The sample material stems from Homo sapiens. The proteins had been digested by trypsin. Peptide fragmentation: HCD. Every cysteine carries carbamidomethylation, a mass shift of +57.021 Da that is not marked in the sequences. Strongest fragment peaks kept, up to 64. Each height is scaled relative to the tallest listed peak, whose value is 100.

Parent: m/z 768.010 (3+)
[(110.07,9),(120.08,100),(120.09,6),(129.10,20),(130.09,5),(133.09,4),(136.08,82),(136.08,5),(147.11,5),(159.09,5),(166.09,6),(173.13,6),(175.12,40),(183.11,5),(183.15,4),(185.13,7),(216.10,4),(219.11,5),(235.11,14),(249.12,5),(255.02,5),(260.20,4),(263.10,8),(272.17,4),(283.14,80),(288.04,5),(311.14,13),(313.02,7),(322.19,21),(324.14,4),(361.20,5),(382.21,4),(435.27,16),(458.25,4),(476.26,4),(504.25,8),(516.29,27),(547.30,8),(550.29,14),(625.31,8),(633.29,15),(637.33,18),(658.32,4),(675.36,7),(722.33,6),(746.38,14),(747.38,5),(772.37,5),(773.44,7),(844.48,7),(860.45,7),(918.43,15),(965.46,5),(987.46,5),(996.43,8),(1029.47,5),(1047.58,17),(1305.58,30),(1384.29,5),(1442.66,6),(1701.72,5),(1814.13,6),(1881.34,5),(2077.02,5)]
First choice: FYFTNWHGTNDNEQSVWR isolated at M+1 (90%)
Modified residues: none
Monoisotopic mass: 2300.0035 Da
Bond coverage: 8 of 17
Protein match: Tyrosine-protein kinase JAK1 (JAK1, P23458)
Species: Homo sapiens
Residues the ladder does not order: F1-Y2, F3-W6, G8-D11, N12-E13, S15-V16
Marked peaks:
Imm-H: 110.07
Imm-F: 120.08
Imm-Y: 136.08
Imm-W: 159.09
y1+: 175.12
int(TN): 216.10
int(FT): 249.12
a2+: 283.14
b2+: 311.14
int(WH): 324.14
y2+: 361.20
y4+: 547.30
y5-NH3+: 658.32
y5+: 675.36
y7+: 918.43
b7+: 996.43
y11+: 1305.58
y12+: 1442.66